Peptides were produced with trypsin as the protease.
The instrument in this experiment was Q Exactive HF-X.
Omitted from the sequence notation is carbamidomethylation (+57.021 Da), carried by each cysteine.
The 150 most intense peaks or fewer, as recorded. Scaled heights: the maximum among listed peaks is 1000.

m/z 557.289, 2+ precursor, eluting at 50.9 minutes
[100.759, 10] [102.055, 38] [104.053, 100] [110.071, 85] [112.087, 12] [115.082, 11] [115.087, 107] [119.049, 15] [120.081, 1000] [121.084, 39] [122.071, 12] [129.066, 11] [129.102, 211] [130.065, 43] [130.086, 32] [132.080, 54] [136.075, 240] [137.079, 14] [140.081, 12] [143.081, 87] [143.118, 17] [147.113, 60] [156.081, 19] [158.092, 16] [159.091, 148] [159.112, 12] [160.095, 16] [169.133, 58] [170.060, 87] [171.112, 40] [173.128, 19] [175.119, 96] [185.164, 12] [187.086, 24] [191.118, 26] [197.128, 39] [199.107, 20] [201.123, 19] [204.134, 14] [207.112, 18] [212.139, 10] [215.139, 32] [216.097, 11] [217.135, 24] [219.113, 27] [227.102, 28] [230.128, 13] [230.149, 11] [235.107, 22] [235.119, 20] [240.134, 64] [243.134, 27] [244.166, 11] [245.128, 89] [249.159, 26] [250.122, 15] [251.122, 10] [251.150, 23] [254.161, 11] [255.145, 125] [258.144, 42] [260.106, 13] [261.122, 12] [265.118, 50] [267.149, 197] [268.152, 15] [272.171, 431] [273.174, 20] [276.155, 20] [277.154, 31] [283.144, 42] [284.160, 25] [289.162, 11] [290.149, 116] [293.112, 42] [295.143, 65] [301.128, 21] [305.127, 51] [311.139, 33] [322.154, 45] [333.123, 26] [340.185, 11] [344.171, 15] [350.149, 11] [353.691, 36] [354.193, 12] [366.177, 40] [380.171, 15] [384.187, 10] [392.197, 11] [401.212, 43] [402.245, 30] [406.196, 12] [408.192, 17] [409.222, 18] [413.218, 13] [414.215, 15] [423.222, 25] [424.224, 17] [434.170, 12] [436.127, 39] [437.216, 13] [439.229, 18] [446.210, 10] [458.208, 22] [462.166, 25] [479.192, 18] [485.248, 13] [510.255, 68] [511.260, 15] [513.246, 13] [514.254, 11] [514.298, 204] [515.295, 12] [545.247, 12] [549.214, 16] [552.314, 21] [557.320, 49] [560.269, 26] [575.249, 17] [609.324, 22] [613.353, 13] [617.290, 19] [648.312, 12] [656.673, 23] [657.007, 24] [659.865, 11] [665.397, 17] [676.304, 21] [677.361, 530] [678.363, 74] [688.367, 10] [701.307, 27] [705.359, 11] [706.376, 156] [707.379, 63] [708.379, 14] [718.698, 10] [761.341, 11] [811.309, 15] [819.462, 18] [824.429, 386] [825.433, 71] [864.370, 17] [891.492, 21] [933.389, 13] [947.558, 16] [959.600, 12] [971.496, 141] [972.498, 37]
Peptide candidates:
* AAFFYLEPR (99%)
Mods: none
Chemical formula: C55H76N12O13
Theoretical neutral mass: 1112.5655 Da
Backbone bonds with an ion: 7 of 8
Measured neutral mass: 1112.563 Da
Specificity: one end was not made by the enzyme
Fragment assignments: 102.055 [immonium E] | 112.087 [immonium R-NH3] | 115.087 [a2] | 120.081 [immonium F] | 121.084 [immonium F iso1] | 136.075 [immonium Y] | 137.079 [immonium Y iso1] | 143.081 [b2] | 158.092 [y1-NH3] | 175.119 [y1] | 191.118 [int AF-CO] | 199.107 [int EP-CO] | 215.139 [int LE-CO] | 219.113 [int AF] | 227.102 [int EP] | 243.134 [int LE] | 249.159 [int YL-CO] | 254.161 [y2-H2O] | 255.145 [y2-NH3] | 267.149 [int FF-CO] | 268.152 [int FF-CO iso1] | 272.171 [y2] | 273.174 [y2 iso1] | 277.154 [int YL] | 283.144 [int FY-CO] | 290.149 [b3] | 295.143 [int FF] | 311.139 [int FY] | 340.185 [int LEP] | 384.187 [y3-NH3] | 401.212 [y3] | 406.196 [int YLE] | 409.222 [a4] | 424.224 [int FYL] | 437.216 [b4] | 458.208 [int FFY] | 514.298 [y4] | 677.361 [y5] | 678.363 [y5 iso1] | 824.429 [y6] | 825.433 [y6 iso1] | 971.496 [y7] | 972.498 [y7 iso1]